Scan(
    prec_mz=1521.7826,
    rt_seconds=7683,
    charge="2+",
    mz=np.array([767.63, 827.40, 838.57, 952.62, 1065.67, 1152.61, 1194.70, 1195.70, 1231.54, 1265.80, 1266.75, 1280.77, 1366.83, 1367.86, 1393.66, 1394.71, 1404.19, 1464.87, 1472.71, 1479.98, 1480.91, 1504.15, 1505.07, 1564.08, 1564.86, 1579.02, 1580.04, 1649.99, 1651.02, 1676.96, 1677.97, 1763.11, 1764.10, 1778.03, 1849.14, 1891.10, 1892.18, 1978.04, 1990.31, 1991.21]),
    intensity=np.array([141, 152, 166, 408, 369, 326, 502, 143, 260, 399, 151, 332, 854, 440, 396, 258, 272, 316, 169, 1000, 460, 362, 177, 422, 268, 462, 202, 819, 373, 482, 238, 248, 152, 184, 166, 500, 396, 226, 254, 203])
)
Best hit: VHETDTGSPEVQIAVLTAEINAVNEHLR 99%
Mods: none | Error: +2.9 ppm | Intensity explained: 91% | Cleavages seen: 17 of 27 | Organism: Staphylococcus aureus | Observed mass: 3041.551 Da
Fragment annotation:
ion	m/z
y6+	767.63
b8+	827.40
y7+	838.57
y8+	952.62
y9+	1065.67
b11+	1152.61
y10+	1194.70
y10+ iso1	1195.70
y23++	1231.54
y11+	1265.80
y11+ iso1	1266.75
b12+	1280.77
y12+	1366.83
y12+ iso1	1367.86
b13+	1393.66
b13+ iso1	1394.71
y26++	1404.19
b14+	1464.87
y27++	1472.71
y13+	1479.98
y13+ iso1	1480.91
y14+	1579.02
y14+ iso1	1580.04
y15+	1649.99
y15+ iso1	1651.02
b16+	1676.96
b16+ iso1	1677.97
y16+	1763.11
y16+ iso1	1764.10
b17+	1778.03
b18+	1849.14
y17+	1891.10
y17+ iso1	1892.18
b19+	1978.04
y18+	1990.31
y18+ iso1	1991.21

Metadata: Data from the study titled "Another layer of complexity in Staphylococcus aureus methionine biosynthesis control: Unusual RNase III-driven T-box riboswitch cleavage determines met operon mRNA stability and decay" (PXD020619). This one is from Staphylococcus aureus subsp. aureus str. Newman. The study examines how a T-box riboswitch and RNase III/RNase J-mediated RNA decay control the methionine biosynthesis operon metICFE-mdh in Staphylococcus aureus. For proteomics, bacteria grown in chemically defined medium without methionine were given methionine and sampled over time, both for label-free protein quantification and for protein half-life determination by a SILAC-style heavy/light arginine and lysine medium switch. Sample details: strain: Newman; material: cells; medium: chemically defined medium without methionine; treatment: methionine addition after methionine deprivation; dose: 10 mM methionine; time: 60 min after methionine addition; method: Orbitrap Elite, label-free. For digestion, trypsin was used. The data were collected using CID fragmentation. Fragment tolerance: 0.5 m/z.